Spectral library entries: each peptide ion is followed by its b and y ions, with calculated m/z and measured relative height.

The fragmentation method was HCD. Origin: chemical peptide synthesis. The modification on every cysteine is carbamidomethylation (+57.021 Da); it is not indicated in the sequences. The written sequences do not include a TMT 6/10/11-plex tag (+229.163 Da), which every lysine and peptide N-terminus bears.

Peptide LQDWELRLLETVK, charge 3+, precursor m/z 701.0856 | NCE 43
343.254 [420] <b1>
376.276 [710] <y1>
471.313 [220] <b2>
475.344 [250] <y2>
544.355 [40] <y7 2+>
576.392 [380] <y3>
585.827 [160] <b7 2+>
586.340 [1000] <b3>
600.898 [560] <y8 2+>
642.369 [20] <b8 2+>
665.419 [30] <y9 2+>
698.911 [30] <b9 2+>
705.434 [290] <y4>
758.458 [410] <y10 2+>
763.432 [90] <b10 2+>
772.419 [210] <b4>
813.956 [50] <b11 2+>
815.972 [50] <y11 2+>
818.518 [170] <y5>
863.490 [40] <b12 2+>
880.001 [70] <y12 2+>
901.462 [360] <b5>
931.603 [110] <y6>
1014.546 [60] <b6>

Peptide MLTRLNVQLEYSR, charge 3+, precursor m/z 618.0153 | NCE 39
175.119 [1000] <y1>
262.151 [77] <y2>
361.211 [154] <b1>
366.225 [115] <b4 2+>
425.214 [385] <y3>
474.295 [231] <b2>
479.789 [115] <b6 2+>
554.257 [192] <y4>
575.342 [115] <b3>
593.352 [500] <b8 2+>
649.894 [269] <b9 2+>
667.341 [308] <y5>
714.416 [885] <b10 2+>
746.418 [115] <y12 2+>
795.400 [231] <y6>
795.947 [77] <b11 2+>
839.463 [192] <b12 2+>
894.468 [154] <y7>
1008.511 [77] <y8>
1121.595 [77] <y9>

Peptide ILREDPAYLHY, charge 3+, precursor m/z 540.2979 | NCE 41
182.081 [10] <y1>
306.723 [50] <b3 2+>
319.140 [150] <y2>
343.254 [60] <b1>
371.245 [40] <b4 2+>
428.758 [1000] <b5 2+>
432.224 [10] <y3>
456.338 [40] <b2>
477.285 [70] <b6 2+>
512.803 [230] <b7 2+>
594.335 [160] <b8 2+>
650.877 [20] <b9 2+>
856.509 [70] <b5>
1024.599 [50] <b7>
1187.662 [30] <b8>

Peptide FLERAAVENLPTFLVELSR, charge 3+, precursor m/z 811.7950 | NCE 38
175.119 [390] <y1>
262.151 [90] <y2>
375.235 [320] <y3>
377.239 [150] <b1>
388.237 [160] <b4 2+>
423.755 [40] <b5 2+>
459.274 [240] <b6 2+>
490.323 [120] <b2>
504.278 [140] <y4>
508.808 [90] <b7 2+>
531.303 [20] <y9 2+>
573.329 [450] <b8 2+>
603.346 [210] <y5>
619.365 [160] <b3>
630.351 [940] <b9 2+>
686.893 [390] <b10 2+>
709.388 [10] <y12 2+>
716.430 [210] <y6>
735.419 [90] <b11 2+>
775.466 [30] <b4>
785.943 [320] <b12 2+>
846.503 [70] <b5>
859.477 [200] <b13 2+>
863.499 [280] <y7>
908.010 [80] <y16 2+>
916.019 [120] <b14 2+>
917.541 [50] <b6>
964.546 [310] <y8>
965.554 [150] <b15 2+>
972.531 [30] <y17 2+>
1016.609 [50] <b7>
1029.073 [40] <y18 2+>
1030.075 [50] <b16 2+>
1061.599 [1000] <y9>
1130.133 [80] <b18 2+>
1145.652 [130] <b8>
1174.683 [90] <y10>
1259.695 [250] <b9>
1288.726 [130] <y11>
1372.779 [90] <b10>
1417.769 [90] <y12>
1516.837 [40] <y13>
1570.879 [20] <b12>
1587.874 [50] <y14>
1658.911 [70] <y15>

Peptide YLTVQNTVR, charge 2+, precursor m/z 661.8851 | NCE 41
175.119 [1000] <y1>
274.187 [190] <y2>
375.235 [90] <y3>
393.234 [620] <b1>
489.278 [100] <y4>
506.318 [440] <b2>
607.365 [850] <b3>
617.337 [90] <y5>
706.434 [540] <b4>
716.405 [160] <y6>
817.453 [280] <y7>
834.492 [370] <b5>
930.537 [360] <y8>
948.535 [190] <b6>
1049.583 [80] <b7>
1148.651 [100] <b8>

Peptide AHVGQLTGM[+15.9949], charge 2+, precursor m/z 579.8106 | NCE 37
166.053 [510] <y1>
223.075 [400] <y2>
297.682 [190] <b4 2+>
301.207 [210] <b1>
324.122 [180] <y3>
361.711 [1000] <b5 2+>
418.253 [130] <b6 2+>
437.206 [20] <y4>
438.266 [960] <b2>
468.777 [10] <b7 2+>
497.288 [70] <b8 2+>
537.335 [430] <b3>
594.356 [580] <b4>
722.415 [670] <b5>
835.499 [140] <b6>
936.546 [30] <b7>
993.568 [20] <b8>

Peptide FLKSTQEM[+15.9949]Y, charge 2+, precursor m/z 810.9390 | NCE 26
182.081 [10] <y1>
329.117 [100] <y2>
377.239 [150] <b1>
458.159 [40] <y3>
467.810 [40] <b4 2+>
490.323 [110] <b2>
518.334 [80] <b5 2+>
582.363 [320] <b6 2+>
586.218 [20] <y4>
646.884 [1000] <b7 2+>
720.402 [920] <b8 2+>
774.297 [40] <y6>
847.581 [150] <b3>
934.613 [70] <b4>
1035.660 [90] <b5>
1131.555 [90] <y7>
1163.719 [110] <b6>
1244.639 [110] <y8>
1292.761 [110] <b7>

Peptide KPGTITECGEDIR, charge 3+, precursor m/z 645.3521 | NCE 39
175.119 [170] <y1>
288.203 [1000] <y2>
294.218 [130] <b1 2+>
371.255 [30] <b3 2+>
403.230 [30] <y3>
421.779 [120] <b4 2+>
478.321 [100] <b5 2+>
528.845 [80] <b6 2+>
587.428 [160] <b1>
589.294 [30] <y5>
593.366 [100] <b7 2+>
673.381 [40] <b8 2+>
701.892 [30] <b9 2+>
749.325 [50] <y6>
766.413 [40] <b10 2+>
823.927 [190] <b11 2+>
842.550 [20] <b4>
878.367 [30] <y7>
955.634 [20] <b5>
979.415 [50] <y8>
1092.499 [10] <y9>
1250.568 [10] <y11>
1347.621 [90] <y12>

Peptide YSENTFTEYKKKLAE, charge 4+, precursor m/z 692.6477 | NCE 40
148.060 [50] <y1>
219.098 [40] <y2>
393.234 [920] <b1>
468.657 [60] <y6 3+>
480.266 [530] <b2>
523.011 [540] <y7 3+>
523.852 [180] <y5 2+>
566.025 [130] <y8 3+>
599.708 [260] <y9 3+>
609.308 [1000] <b3>
648.731 [160] <y10 3+>
682.413 [190] <y11 3+>
689.440 [310] <y4>
693.717 [50] <b11 3+>
702.481 [190] <y6 2+>
720.427 [170] <y12 3+>
723.351 [910] <b4>
763.442 [60] <y13 3+>
784.013 [340] <y7 2+>
792.452 [270] <y14 3+>
812.803 [100] <b12 3+>
824.399 [550] <b5>
848.534 [290] <y8 2+>
850.498 [40] <b13 3+>
899.058 [620] <y9 2+>
971.467 [130] <b6>
972.592 [260] <y10 2+>
1023.116 [130] <y11 2+>
1046.697 [70] <y5>
1072.515 [70] <b7>
1080.138 [100] <y12 2+>
1144.659 [50] <y13 2+>
1188.175 [120] <y14 2+>
1201.557 [110] <b8>

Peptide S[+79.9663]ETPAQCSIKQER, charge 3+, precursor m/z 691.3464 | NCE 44
175.119 [1000] <y1>
304.162 [120] <y2>
397.169 [170] <b1>
432.220 [120] <y3>
451.785 [30] <y5 2+>
495.301 [30] <y6 2+>
526.211 [70] <b2>
575.316 [50] <y7 2+>
627.259 [100] <b3>
639.345 [70] <y8 2+>
674.864 [60] <y9 2+>
723.390 [250] <y10 2+>
789.478 [70] <y4>
795.349 [60] <b5>
989.594 [70] <y6>
1149.625 [90] <y7>
1277.683 [50] <y8>
1348.720 [80] <y9>
1445.773 [70] <y10>

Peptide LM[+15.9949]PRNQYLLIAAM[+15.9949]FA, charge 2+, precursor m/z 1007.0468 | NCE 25
384.159 [222] <y3>
526.233 [111] <y5>
687.892 [222] <b9 2+>
744.434 [444] <b10 2+>
779.952 [556] <b11 2+>
815.471 [778] <b12 2+>
857.486 [333] <b5>
888.989 [1000] <b13 2+>
962.523 [667] <b14 2+>
1487.861 [222] <b10>

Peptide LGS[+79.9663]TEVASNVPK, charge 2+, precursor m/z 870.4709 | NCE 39
343.254 [200] <b1>
376.276 [210] <y1>
400.276 [130] <b2>
473.328 [1000] <y2>
572.397 [60] <y3>
686.440 [30] <y4>
773.472 [40] <y5>
797.364 [20] <b5>
844.509 [30] <y6>
896.433 [10] <b6>

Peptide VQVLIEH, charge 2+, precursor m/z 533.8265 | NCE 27
156.077 [1000] <y1>
285.119 [370] <y2>
329.239 [50] <b1>
398.203 [100] <y3>
457.297 [70] <b2>
511.287 [20] <y4>
556.366 [210] <b3>
669.450 [460] <b4>
738.414 [10] <y6>
782.534 [490] <b5>
911.576 [740] <b6>